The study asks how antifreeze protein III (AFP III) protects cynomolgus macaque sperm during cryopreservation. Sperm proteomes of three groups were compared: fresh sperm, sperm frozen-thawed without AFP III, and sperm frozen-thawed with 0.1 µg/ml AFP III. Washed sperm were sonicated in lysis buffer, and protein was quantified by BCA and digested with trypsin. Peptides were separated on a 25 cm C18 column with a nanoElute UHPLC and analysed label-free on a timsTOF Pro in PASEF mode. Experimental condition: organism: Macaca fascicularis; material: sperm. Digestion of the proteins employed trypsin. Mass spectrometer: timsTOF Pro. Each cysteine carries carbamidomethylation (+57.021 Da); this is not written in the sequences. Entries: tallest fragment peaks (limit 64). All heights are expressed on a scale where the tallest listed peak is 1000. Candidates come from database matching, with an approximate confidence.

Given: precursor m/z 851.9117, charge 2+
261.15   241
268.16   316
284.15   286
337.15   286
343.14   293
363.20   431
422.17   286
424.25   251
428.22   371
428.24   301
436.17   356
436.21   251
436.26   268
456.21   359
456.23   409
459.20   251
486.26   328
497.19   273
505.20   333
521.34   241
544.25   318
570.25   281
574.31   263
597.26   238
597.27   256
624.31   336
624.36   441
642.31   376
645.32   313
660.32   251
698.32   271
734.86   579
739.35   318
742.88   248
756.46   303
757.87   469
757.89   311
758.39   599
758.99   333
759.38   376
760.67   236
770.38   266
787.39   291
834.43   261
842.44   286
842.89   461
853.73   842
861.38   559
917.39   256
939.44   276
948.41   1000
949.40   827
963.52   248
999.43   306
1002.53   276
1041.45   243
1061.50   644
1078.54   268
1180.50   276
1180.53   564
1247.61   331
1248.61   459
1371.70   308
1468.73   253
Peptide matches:
- MGPGLSVLSYTYVCR (0.99)
Theoretical neutral mass: 1701.8218 Da
Precursor error: -7.6 ppm
Backbone bonds with an ion: 8 of 14
Peaks accounted for: int PGL 268.16, b4 343.14, b5 456.23, y4 597.27, y10^2+ 624.31, b7 642.31, y5 698.32, y13^2+ 757.89, b9 842.44, y6 861.38, y7 948.41, y8 1061.50, y10 1247.61, y10 isotope 1248.61